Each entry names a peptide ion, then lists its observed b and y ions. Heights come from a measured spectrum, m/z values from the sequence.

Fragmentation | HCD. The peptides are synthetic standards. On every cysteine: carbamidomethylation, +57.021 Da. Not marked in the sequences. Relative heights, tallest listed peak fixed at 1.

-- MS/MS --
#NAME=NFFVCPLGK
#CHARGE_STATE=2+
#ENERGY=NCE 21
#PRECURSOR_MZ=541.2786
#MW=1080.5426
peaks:
mz:204.134; abundance:0.04; assignment:y2
mz:262.119; abundance:0.46; assignment:b2
mz:409.187; abundance:0.26; assignment:b3
mz:410.723; abundance:0.07; assignment:y7++
mz:414.271; abundance:0.07; assignment:y4
mz:484.257; abundance:0.09; assignment:y8++
mz:508.255; abundance:0.05; assignment:b4
mz:574.302; abundance:0.22; assignment:y5
mz:668.286; abundance:0.01; assignment:b5
mz:673.370; abundance:0.41; assignment:y6
mz:820.439; abundance:1.00; assignment:y7
mz:878.423; abundance:0.02; assignment:b7
mz:967.507; abundance:0.01; assignment:y8

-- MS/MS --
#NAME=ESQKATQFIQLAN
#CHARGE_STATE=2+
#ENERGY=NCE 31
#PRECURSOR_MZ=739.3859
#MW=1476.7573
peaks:
mz:133.061; abundance:1.00; assignment:y1
mz:204.098; abundance:0.82; assignment:y2
mz:317.182; abundance:0.29; assignment:y3
mz:445.241; abundance:0.30; assignment:y4
mz:460.727; abundance:0.59; assignment:b8++
mz:473.235; abundance:0.13; assignment:b4
mz:517.269; abundance:0.49; assignment:b9++
mz:544.273; abundance:0.26; assignment:b5
mz:581.299; abundance:0.46; assignment:b10++
mz:631.349; abundance:0.13; assignment:y11++
mz:637.841; abundance:0.21; assignment:b11++
mz:645.320; abundance:0.20; assignment:b6
mz:673.359; abundance:0.11; assignment:b12++
mz:773.379; abundance:0.52; assignment:b7
mz:920.447; abundance:0.96; assignment:b8
mz:1005.536; abundance:0.13; assignment:y9
mz:1033.531; abundance:0.76; assignment:b9
mz:1161.590; abundance:0.47; assignment:b10

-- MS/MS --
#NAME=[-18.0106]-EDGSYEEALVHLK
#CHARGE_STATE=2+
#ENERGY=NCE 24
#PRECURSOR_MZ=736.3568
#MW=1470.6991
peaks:
mz:147.113; abundance:0.23; assignment:y1
mz:260.197; abundance:0.29; assignment:y2
mz:371.120; abundance:0.43; assignment:b4
mz:397.256; abundance:0.83; assignment:y3
mz:496.324; abundance:0.50; assignment:y4
mz:534.183; abundance:0.30; assignment:b5
mz:551.301; abundance:0.36; assignment:y9++
mz:594.817; abundance:0.12; assignment:y10++
mz:609.408; abundance:0.44; assignment:y5
mz:623.327; abundance:0.23; assignment:y11++
mz:663.226; abundance:0.41; assignment:b6
mz:680.445; abundance:0.62; assignment:y6
mz:792.268; abundance:0.26; assignment:b7
mz:809.488; abundance:0.89; assignment:y7
mz:863.305; abundance:0.44; assignment:b8
mz:938.531; abundance:1.00; assignment:y8
mz:976.389; abundance:0.24; assignment:b9
mz:1075.458; abundance:0.06; assignment:b10
mz:1101.594; abundance:0.25; assignment:y9
mz:1212.517; abundance:0.23; assignment:b11
mz:1325.601; abundance:0.19; assignment:b12

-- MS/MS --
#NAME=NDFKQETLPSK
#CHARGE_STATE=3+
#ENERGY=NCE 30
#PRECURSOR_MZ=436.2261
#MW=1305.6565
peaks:
mz:147.113; abundance:0.42; assignment:y1
mz:166.102; abundance:0.11; assignment:y3++
mz:230.077; abundance:0.12; assignment:b2
mz:234.145; abundance:0.25; assignment:y2
mz:331.198; abundance:1.00; assignment:y3
mz:377.146; abundance:0.02; assignment:b3
mz:444.282; abundance:0.20; assignment:y4
mz:465.766; abundance:0.12; assignment:y8++
mz:539.301; abundance:0.10; assignment:y9++
mz:545.329; abundance:0.10; assignment:y5
mz:596.814; abundance:0.06; assignment:y10++
mz:674.372; abundance:0.09; assignment:y6
mz:802.430; abundance:0.09; assignment:y7
mz:863.389; abundance:0.02; assignment:b7

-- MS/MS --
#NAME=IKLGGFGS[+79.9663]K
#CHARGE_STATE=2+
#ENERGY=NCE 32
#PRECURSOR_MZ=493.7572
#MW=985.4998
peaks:
mz:147.113; abundance:0.22; assignment:y1
mz:242.186; abundance:1.00; assignment:b2
mz:314.111; abundance:0.03; assignment:y2
mz:355.270; abundance:0.41; assignment:b3
mz:371.133; abundance:0.02; assignment:y3
mz:437.215; abundance:0.03; assignment:y8++
mz:518.201; abundance:0.03; assignment:y4
mz:575.223; abundance:0.07; assignment:y5
mz:616.382; abundance:0.03; assignment:b6
mz:632.244; abundance:0.27; assignment:y6
mz:673.403; abundance:0.03; assignment:b7
mz:745.328; abundance:0.50; assignment:y7
mz:873.423; abundance:0.08; assignment:y8

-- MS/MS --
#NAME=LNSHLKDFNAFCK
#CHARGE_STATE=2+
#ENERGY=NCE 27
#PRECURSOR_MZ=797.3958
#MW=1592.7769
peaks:
mz:228.134; abundance:0.07; assignment:b2
mz:307.143; abundance:1.00; assignment:y2
mz:452.225; abundance:0.42; assignment:b4
mz:454.212; abundance:0.37; assignment:y3
mz:525.249; abundance:0.25; assignment:y4
mz:565.309; abundance:0.71; assignment:b5
mz:639.292; abundance:0.12; assignment:y5
mz:640.316; abundance:0.66; assignment:y10++
mz:644.328; abundance:0.11; assignment:b11++
mz:683.832; abundance:0.82; assignment:y11++
mz:693.404; abundance:0.14; assignment:b6
mz:724.343; abundance:0.30; assignment:b12++
mz:740.854; abundance:0.37; assignment:y12++
mz:786.360; abundance:0.47; assignment:y6
mz:808.431; abundance:0.36; assignment:b7
mz:901.387; abundance:0.61; assignment:y7
mz:955.500; abundance:0.10; assignment:b8
mz:1029.482; abundance:0.71; assignment:y8
mz:1140.580; abundance:0.27; assignment:b10
mz:1142.566; abundance:0.49; assignment:y9
mz:1287.648; abundance:0.45; assignment:b11

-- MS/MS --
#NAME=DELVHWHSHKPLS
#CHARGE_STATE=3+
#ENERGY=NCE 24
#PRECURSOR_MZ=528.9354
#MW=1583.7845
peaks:
mz:106.050; abundance:0.24; assignment:y1
mz:110.071; abundance:0.03; assignment:imm. H
mz:219.134; abundance:0.10; assignment:y2
mz:245.077; abundance:0.65; assignment:b2
mz:316.187; abundance:0.11; assignment:y3
mz:334.690; abundance:0.07; assignment:y6++
mz:358.161; abundance:0.24; assignment:b3
mz:403.219; abundance:0.06; assignment:y7++
mz:444.282; abundance:0.03; assignment:y4
mz:457.229; abundance:0.07; assignment:b4
mz:459.217; abundance:0.07; assignment:b7++
mz:564.789; abundance:0.58; assignment:y9++
mz:581.341; abundance:0.05; assignment:y5
mz:594.288; abundance:0.04; assignment:b5
mz:614.323; abundance:0.61; assignment:y10++
mz:635.310; abundance:0.05; assignment:b10++
mz:668.373; abundance:0.05; assignment:y6
mz:670.865; abundance:1.00; assignment:y11++
mz:735.386; abundance:0.05; assignment:y12++
mz:740.378; abundance:0.15; assignment:b12++
mz:805.432; abundance:0.04; assignment:y7

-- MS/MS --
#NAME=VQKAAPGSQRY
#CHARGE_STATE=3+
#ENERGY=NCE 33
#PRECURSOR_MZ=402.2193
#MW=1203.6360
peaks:
mz:182.081; abundance:0.02; assignment:y1
mz:214.137; abundance:0.02; assignment:b4++
mz:228.134; abundance:0.19; assignment:b2
mz:338.182; abundance:0.10; assignment:y2
mz:354.177; abundance:0.35; assignment:y6++
mz:389.696; abundance:0.02; assignment:y7++
mz:466.241; abundance:0.16; assignment:y3
mz:489.262; abundance:0.07; assignment:y9++
mz:498.303; abundance:0.14; assignment:b5
mz:553.273; abundance:0.35; assignment:y4
mz:610.294; abundance:1.00; assignment:y5
mz:707.347; abundance:0.85; assignment:y6
mz:778.384; abundance:0.19; assignment:y7
mz:849.421; abundance:0.33; assignment:y8

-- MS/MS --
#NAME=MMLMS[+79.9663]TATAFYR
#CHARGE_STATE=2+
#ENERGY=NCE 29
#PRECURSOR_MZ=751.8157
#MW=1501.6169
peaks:
mz:175.119; abundance:0.13; assignment:y1
mz:263.088; abundance:1.00; assignment:b2
mz:338.182; abundance:0.12; assignment:y2
mz:376.172; abundance:0.55; assignment:b3
mz:485.251; abundance:0.19; assignment:y3
mz:556.288; abundance:0.18; assignment:y4
mz:620.775; abundance:0.03; assignment:y10++
mz:657.336; abundance:0.33; assignment:y5
mz:728.373; abundance:0.37; assignment:y6
mz:829.420; abundance:0.27; assignment:y7
mz:996.419; abundance:0.34; assignment:y8
mz:1127.459; abundance:0.15; assignment:y9
mz:1240.543; abundance:0.14; assignment:y10

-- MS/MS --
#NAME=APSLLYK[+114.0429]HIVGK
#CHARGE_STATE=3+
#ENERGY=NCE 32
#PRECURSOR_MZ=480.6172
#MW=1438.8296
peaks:
mz:147.113; abundance:0.13; assignment:y1
mz:169.097; abundance:0.26; assignment:b2
mz:204.134; abundance:0.73; assignment:y2
mz:256.129; abundance:0.08; assignment:b3
mz:277.176; abundance:0.06; assignment:y5++
mz:303.203; abundance:0.43; assignment:y3
mz:369.213; abundance:0.04; assignment:b4
mz:398.245; abundance:0.07; assignment:y6++
mz:416.287; abundance:0.23; assignment:y4
mz:479.777; abundance:0.38; assignment:y7++
mz:482.297; abundance:0.02; assignment:b5
mz:536.319; abundance:0.61; assignment:y8++
mz:553.346; abundance:0.43; assignment:y5
mz:592.861; abundance:0.33; assignment:y9++
mz:618.859; abundance:0.02; assignment:b10++
mz:636.377; abundance:1.00; assignment:y10++
mz:684.904; abundance:0.25; assignment:y11++
mz:795.484; abundance:0.31; assignment:y6
mz:958.547; abundance:0.48; assignment:y7
mz:1071.631; abundance:0.25; assignment:y8
mz:1184.715; abundance:0.02; assignment:y9
mz:1271.747; abundance:0.02; assignment:y10

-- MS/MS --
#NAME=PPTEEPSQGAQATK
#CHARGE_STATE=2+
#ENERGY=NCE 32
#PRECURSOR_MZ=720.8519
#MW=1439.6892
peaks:
mz:147.113; abundance:0.39; assignment:y1
mz:195.113; abundance:0.08; assignment:b2
mz:248.160; abundance:0.49; assignment:y2
mz:296.160; abundance:0.13; assignment:b3
mz:319.198; abundance:0.40; assignment:y3
mz:425.203; abundance:0.29; assignment:b4
mz:444.233; abundance:0.05; assignment:y9++
mz:447.256; abundance:0.14; assignment:y4
mz:554.246; abundance:0.72; assignment:b5
mz:575.315; abundance:0.22; assignment:y6
mz:672.326; abundance:0.84; assignment:y13++
mz:738.330; abundance:0.08; assignment:b7
mz:790.405; abundance:0.07; assignment:y8
mz:866.389; abundance:0.26; assignment:b8
mz:887.458; abundance:1.00; assignment:y9
mz:923.411; abundance:0.19; assignment:b9
mz:994.448; abundance:0.31; assignment:b10
mz:1016.501; abundance:0.18; assignment:y10
mz:1122.506; abundance:0.20; assignment:b11
mz:1145.543; abundance:0.19; assignment:y11
mz:1193.543; abundance:0.15; assignment:b12
mz:1246.591; abundance:0.18; assignment:y12
mz:1343.644; abundance:0.17; assignment:y13

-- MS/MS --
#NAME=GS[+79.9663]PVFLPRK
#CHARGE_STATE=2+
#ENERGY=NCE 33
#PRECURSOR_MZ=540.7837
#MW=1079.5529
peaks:
mz:147.113; abundance:0.02; assignment:y1
mz:225.027; abundance:0.01; assignment:b2
mz:303.214; abundance:0.01; assignment:y2
mz:400.267; abundance:0.29; assignment:y3
mz:428.774; abundance:0.15; assignment:y7++
mz:513.351; abundance:0.28; assignment:y4
mz:660.419; abundance:1.00; assignment:y5
mz:759.488; abundance:0.52; assignment:y6
mz:856.540; abundance:0.05; assignment:y7